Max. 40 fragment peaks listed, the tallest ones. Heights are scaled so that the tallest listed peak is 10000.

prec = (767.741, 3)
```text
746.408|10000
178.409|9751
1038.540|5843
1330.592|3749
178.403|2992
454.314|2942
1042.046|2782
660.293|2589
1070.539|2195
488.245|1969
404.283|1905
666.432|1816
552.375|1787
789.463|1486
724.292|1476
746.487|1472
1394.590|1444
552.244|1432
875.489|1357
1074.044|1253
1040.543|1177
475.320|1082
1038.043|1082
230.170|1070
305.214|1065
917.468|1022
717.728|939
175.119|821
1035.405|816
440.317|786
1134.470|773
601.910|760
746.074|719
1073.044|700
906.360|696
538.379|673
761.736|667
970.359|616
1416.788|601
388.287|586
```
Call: (+304.21)-VAK(+304.21)PVVEMDGDEM(+15.99)TR 99%
Mods: a TMTpro tag on the N-terminus, a TMTpro tag on K3 and oxidation on M13
Monoisotopic mass: 2300.2001 Da
Backbone bonds with an ion: 9 of 14
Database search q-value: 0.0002
Source protein: Isocitrate dehydrogenase [NADP], mitochondrial (IDH2, P48735)
Position in protein: 46-60
Interpreted peaks: y1 175.119, tag ion 305.214, b1 404.283, b3 2+ 454.314, b2 475.320, y4-CH4SO 488.245, y4 552.244, b5 2+ 552.375, b6 2+ 601.910, y6-CH4SO 660.293, b7 2+ 666.432, y6 724.292, parent-CH4SO 3+ 746.408, parent-H2O 3+ 761.736, b9 2+ 789.463, b11 2+ 875.489, y8-CH4SO 906.360, y8 970.359, y9-CH4SO 1035.405, y10-CH4SO 1134.470, y12-CH4SO 1330.592, y12 1394.590

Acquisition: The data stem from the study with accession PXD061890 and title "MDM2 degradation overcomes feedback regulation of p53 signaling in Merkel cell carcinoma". Sampled organism(s): Homo sapiens. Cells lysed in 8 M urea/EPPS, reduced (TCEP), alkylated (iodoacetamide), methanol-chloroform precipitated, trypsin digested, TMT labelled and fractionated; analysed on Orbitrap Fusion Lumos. Protein cleavage by trypsin. Measured on Orbitrap Fusion Lumos (HCD).